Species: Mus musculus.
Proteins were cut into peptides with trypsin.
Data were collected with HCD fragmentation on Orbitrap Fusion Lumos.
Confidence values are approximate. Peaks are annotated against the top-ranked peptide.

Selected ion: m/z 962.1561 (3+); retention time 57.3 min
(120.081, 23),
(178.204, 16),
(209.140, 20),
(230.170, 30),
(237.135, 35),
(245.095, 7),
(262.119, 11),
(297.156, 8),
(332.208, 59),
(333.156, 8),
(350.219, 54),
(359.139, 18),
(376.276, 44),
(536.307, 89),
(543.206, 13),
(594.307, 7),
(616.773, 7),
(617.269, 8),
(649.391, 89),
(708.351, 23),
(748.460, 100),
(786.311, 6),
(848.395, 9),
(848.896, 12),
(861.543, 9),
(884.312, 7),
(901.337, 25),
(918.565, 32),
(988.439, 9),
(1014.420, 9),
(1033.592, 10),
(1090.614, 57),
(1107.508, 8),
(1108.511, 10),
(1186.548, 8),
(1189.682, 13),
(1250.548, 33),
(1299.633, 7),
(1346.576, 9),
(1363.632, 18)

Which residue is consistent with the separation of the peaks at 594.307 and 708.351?
Difference 114.044, in line with asparagine (N) (residue mass 114.043).

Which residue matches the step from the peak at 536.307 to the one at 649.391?
The distance between the peaks is 113.084, which fits the residue mass of leucine or isoleucine (L/I), 113.084.

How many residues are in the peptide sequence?
24 amino acid residues.

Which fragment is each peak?
376.28: y1 +K[+229.1629] | 536.31: y2 +C[+57.0215] | 649.39: y3 +L | 748.46: y4 +V | 861.54: y5 +I | 918.57: y6 +G | 1033.59: y7 +D | 1090.61: y8 +G | 1189.68: y9 +V | 237.14: b2 +HV | 350.22: b3 +I | 594.31: b5 +PM[+15.9949] | 708.35: b6 +N | 1250.55: b11 | 1363.63: b12 +L | 848.40: b15++ +FNA | 332.21: b3-H2O | 1186.55: b11-CH4SO | 616.77: b11-H2O++ | 617.27: b11-NH3++ | 1299.63: b12-CH4SO | 209.14: a2 | 245.10: internal-PM[+15.9949] | 262.12: internal-FN | 333.16: internal-FNA | 359.14: internal-PM[+15.9949]N | 543.21: internal-PNTDD | 120.08: immonium F | 230.17: intact tag | 848.90: b15++ isotope

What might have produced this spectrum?
* HVIPM[+15.9949]NPNTDDLFNAVGDGIVLC[+57.0215]K[+229.1629] | 0.95

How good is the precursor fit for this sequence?
Error +0.1 ppm vs. calculated m/z 962.1560.

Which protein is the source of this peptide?
Plastin-2 (Lcp1, Q61233), residues 142 to 165.

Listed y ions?
y1, y2, y3, y4, y5, y6, y7, y8 and y9.